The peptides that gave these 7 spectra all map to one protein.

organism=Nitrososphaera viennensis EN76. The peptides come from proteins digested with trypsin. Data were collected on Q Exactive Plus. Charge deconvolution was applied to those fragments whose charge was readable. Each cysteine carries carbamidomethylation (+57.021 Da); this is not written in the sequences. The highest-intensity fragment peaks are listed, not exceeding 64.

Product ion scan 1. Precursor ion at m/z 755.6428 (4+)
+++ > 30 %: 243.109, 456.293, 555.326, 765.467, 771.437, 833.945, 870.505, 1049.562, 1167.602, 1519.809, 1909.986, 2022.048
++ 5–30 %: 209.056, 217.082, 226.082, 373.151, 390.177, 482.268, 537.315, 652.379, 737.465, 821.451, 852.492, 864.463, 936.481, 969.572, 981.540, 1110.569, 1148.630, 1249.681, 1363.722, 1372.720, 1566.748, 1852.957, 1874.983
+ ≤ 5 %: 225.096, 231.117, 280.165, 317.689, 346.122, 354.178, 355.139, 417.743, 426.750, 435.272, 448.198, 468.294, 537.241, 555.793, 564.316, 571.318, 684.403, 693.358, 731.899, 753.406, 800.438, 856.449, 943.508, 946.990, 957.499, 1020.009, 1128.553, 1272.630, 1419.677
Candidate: RPTISPLSEEGWFGVNTVIDKEEFIR
How sure: very high
Peaks accounted for: 217.082 int(SE) | 317.689 b6-H2O^2+ | 346.122 int(SEE) | 355.139 int(EGW-H2O) | 373.151 int(EGW) | 417.743 b8-H2O^2+ | 426.750 b8^2+ | 435.272 y3 | 448.198 int(GWFG) | 468.294 b4 | 482.268 b9-H2O^2+ | 537.315 b5-H2O | 555.326 b5 | 555.793 b10^2+ | 564.316 y4 | 652.379 b6 | 693.358 y5 | 731.899 y12^2+ | 737.465 a7 | 765.467 b7 | 821.451 y6 | 833.945 y14^2+ | 852.492 b8 | 936.481 y7 | 946.990 y16-NH3^2+ | 981.540 b9 | 1020.009 y17^2+ | 1049.562 y8 | 1110.569 b10 | 1148.630 y9 | 1167.602 b11 | 1249.681 y10 | 1363.722 y11 | 1519.809 y13 | 1852.957 y15 | 1909.986 y16

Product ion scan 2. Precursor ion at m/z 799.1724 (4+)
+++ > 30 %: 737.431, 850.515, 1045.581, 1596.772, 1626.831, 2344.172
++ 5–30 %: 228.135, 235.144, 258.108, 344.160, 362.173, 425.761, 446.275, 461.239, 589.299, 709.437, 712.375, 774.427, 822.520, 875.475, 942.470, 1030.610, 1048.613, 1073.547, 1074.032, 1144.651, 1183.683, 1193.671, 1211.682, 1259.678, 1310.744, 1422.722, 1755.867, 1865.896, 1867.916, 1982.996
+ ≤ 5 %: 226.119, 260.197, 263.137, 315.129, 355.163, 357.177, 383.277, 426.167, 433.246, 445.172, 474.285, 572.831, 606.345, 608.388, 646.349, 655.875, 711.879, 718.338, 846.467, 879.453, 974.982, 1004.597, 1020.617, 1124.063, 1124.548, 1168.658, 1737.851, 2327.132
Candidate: ILRPQEIPTYVQEGFYDVGITGRDWIK
How sure: very high
Peaks accounted for: 226.119 int(PQ) | 228.135 int(VQ) | 235.144 int(YV-CO) | 258.108 int(QE) | 260.197 y2 | 263.137 int(YV) | 315.129 int(QEG) | 344.160 int(PTY-H2O) | 355.163 int(PQE) | 357.177 int(VQE) | 362.173 int(PTY) | 383.277 b3 | 425.761 b7^2+ | 426.167 int(FYD) | 446.275 y3 | 461.239 int(PTYV) | 474.285 b8^2+ | 572.831 y10^2+ | 589.299 int(PTYVQ) | 606.345 b10^2+ | 608.388 b5 | 655.875 b11^2+ | 709.437 a6 | 711.879 y12^2+ | 718.338 int(PTYVQE) | 737.431 b6 | 774.427 y6 | 822.520 a7 | 850.515 b7 | 875.475 y7 | 942.470 y16^2+ | 1020.617 a9 | 1030.610 b9-H2O | 1045.581 y9 | 1048.613 b9 | 1073.547 y18^2+ | 1124.063 y19^2+ | 1144.651 y10 | 1183.683 a10 | 1193.671 b10-H2O | 1211.682 b10 | 1259.678 y11 | 1310.744 b11 | 1626.831 y14 | 1737.851 y15-H2O | 1755.867 y15 | 1982.996 y17 | 2327.132 y20-NH3 | 2344.172 y20

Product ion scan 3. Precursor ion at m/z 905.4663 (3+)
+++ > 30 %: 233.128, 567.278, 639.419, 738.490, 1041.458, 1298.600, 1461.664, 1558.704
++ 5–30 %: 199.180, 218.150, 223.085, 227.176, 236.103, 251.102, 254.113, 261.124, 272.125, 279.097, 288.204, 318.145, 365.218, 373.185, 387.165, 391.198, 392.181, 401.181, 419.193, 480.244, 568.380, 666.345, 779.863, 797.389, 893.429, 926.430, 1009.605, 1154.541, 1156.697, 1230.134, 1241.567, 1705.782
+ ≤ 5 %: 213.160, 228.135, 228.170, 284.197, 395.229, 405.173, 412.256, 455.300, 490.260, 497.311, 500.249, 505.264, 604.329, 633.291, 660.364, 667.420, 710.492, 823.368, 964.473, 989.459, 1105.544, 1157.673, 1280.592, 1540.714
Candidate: VKQVIAVPSSFPYGSLDEMVSDFAK
How sure: very high
Peaks accounted for: 213.160 int(VI) | 218.150 y2 | 228.135 int(QV) | 228.170 b2 | 233.128 int(PY-CO) | 254.113 int(PSS-H2O) | 261.124 int(PY) | 272.125 int(PSS) | 284.197 int(VIA) | 318.145 int(PYG) | 365.218 y3 | 412.256 int(QVIA) | 419.193 int(PSSF) | 455.300 b4 | 480.244 y4 | 567.278 y5 | 568.380 b5 | 633.291 int(PYGSLD) | 639.419 b6 | 666.345 y6 | 710.492 a7 | 738.490 b7 | 779.863 y14^2+ | 797.389 y7 | 926.430 y8 | 1009.605 b10 | 1041.458 y9 | 1154.541 y10 | 1241.567 y11 | 1280.592 y12-H2O | 1298.600 y12 | 1461.664 y13 | 1540.714 y14-H2O | 1558.704 y14 | 1705.782 y15

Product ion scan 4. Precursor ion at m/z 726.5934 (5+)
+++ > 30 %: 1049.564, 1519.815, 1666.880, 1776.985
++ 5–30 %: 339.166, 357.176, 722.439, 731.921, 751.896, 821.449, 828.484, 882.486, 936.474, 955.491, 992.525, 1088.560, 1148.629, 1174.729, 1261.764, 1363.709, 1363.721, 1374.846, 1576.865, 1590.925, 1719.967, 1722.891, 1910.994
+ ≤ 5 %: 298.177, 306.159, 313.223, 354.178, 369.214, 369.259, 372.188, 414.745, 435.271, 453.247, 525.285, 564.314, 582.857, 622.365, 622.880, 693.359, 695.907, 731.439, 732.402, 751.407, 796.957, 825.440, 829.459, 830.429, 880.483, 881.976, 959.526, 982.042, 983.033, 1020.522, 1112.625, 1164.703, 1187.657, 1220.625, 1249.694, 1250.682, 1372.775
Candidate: SLPALKRPTISPLSEEGWFGVNTVIDKEEFIR
How sure: very high
Peaks accounted for: 298.177 b3 | 313.223 int(ALK) | 369.214 b4 | 372.188 int(GVNT) | 435.271 y3 | 525.285 y8^2+ | 564.314 y4 | 582.857 b11^2+ | 622.880 b12-NH3^2+ | 693.359 y5 | 722.439 b14-H2O^2+ | 731.439 b14^2+ | 751.407 y13-H2O^2+ | 751.896 y13-NH3^2+ | 821.449 y6 | 825.440 y14-NH3^2+ | 880.483 b17-NH3^2+ | 936.474 y7 | 955.491 y16^2+ | 982.042 b18^2+ | 1049.564 y8 | 1148.629 y9 | 1164.703 b11 | 1249.694 y10 | 1261.764 b12 | 1363.721 y11 | 1374.846 b13 | 1519.815 y13 | 1590.925 b15 | 1666.880 y14 | 1719.967 b16 | 1776.985 b17

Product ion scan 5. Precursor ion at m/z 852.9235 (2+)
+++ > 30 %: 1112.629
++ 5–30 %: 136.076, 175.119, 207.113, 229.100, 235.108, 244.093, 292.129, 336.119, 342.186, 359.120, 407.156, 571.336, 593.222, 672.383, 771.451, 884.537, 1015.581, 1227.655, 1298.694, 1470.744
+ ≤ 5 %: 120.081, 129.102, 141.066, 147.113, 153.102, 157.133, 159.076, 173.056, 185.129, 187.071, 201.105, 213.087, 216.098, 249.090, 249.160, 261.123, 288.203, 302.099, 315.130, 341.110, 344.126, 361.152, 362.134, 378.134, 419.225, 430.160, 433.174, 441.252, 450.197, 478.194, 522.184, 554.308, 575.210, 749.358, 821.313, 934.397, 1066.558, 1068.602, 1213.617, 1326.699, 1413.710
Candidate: AYGDADPMIVTPWLR
How sure: very high
Peaks accounted for: 136.076 imm. Y | 159.076 int(DA-CO) | 173.056 int(GD) | 175.119 y1 | 187.071 int(DA) | 201.105 int(PM-CO) | 207.113 a2 | 213.087 int(DP) | 229.100 int(PM) | 235.108 b2 | 244.093 int(GDA) | 288.203 y2 | 292.129 b3 | 302.099 int(DAD) | 336.119 int(YGD) | 342.186 int(PMI) | 344.126 int(DPM) | 359.120 int(GDAD) | 407.156 b4 | 441.252 int(PMIV) | 450.197 a5 | 478.194 b5 | 554.308 y4-NH3 | 571.336 y4 | 575.210 b6-H2O | 593.222 b6 | 672.383 y5 | 771.451 y6 | 821.313 b8 | 884.537 y7 | 934.397 b9 | 1015.581 y8 | 1112.629 y9 | 1227.655 y10 | 1298.694 y11 | 1413.710 y12 | 1470.744 y13

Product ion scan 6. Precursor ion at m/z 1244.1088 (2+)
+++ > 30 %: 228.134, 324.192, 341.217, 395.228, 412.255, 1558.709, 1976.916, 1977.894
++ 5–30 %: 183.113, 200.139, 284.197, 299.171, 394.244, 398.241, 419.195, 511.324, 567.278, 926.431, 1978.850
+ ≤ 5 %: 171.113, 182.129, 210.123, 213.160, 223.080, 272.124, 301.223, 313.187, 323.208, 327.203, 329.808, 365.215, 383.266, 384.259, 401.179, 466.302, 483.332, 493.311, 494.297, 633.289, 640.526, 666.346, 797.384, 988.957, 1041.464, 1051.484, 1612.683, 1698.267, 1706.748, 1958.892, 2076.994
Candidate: QVIAVPSSFPYGSLDEMVSDFAK
How sure: very high
Peaks accounted for: 171.113 int(AV) | 200.139 a2 | 210.123 b2-H2O | 213.160 int(VI) | 228.134 b2 | 272.124 int(PSS) | 284.197 int(VIA) | 323.208 b3-H2O | 324.192 b3-NH3 | 341.217 b3 | 365.215 y3 | 383.266 int(VIAV) | 384.259 a4 | 394.244 b4-H2O | 395.228 b4-NH3 | 412.255 b4 | 419.195 int(PSSF) | 483.332 a5 | 493.311 b5-H2O | 494.297 b5-NH3 | 511.324 b5 | 567.278 y5 | 633.289 int(PYGSLD) | 666.346 y6 | 797.384 y7 | 926.431 y8 | 988.957 y18^2+ | 1041.464 y9 | 1558.709 y14 | 1958.892 y18-H2O | 1976.916 y18

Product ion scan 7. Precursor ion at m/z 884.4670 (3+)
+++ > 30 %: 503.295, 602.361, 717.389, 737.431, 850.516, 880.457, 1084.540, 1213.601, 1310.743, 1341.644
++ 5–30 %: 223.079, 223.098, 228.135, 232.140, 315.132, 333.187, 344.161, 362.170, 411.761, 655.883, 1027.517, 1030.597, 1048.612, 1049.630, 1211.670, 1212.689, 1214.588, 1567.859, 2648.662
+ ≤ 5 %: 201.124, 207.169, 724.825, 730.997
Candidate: ILRPQEIPTYVQEGFYDVGITGR
How sure: very high
Peaks accounted for: 228.135 int(VQ) | 232.140 y2 | 315.132 int(QEG) | 333.187 y3 | 344.161 int(PTY-H2O) | 362.170 int(PTY) | 503.295 y5 | 602.361 y6 | 655.883 b11^2+ | 717.389 y7 | 737.431 b6 | 850.516 b7 | 880.457 y8 | 1027.517 y9 | 1030.597 b9-H2O | 1048.612 b9 | 1084.540 y10 | 1211.670 b10 | 1213.601 y11 | 1310.743 b11 | 1341.644 y12 | 1567.859 b13

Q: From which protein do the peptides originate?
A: ATP phosphoribosyltransferase (hisG, A0A060HMB2).

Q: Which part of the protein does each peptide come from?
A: ILRPQEIPTYVQEGFYDVGITGR (52-74), ILRPQEIPTYVQEGFYDVGITGRDWIK (52-78), VKQVIAVPSSFPYGSLDEMVSDFAK (95-119), QVIAVPSSFPYGSLDEMVSDFAK (97-119), AYGDADPMIVTPWLR (147-161), SLPALKRPTISPLSEEGWFGVNTVIDKEEFIR (266-297), RPTISPLSEEGWFGVNTVIDKEEFIR (272-297).

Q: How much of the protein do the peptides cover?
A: Sequence coverage: 99/329 residues, 30%.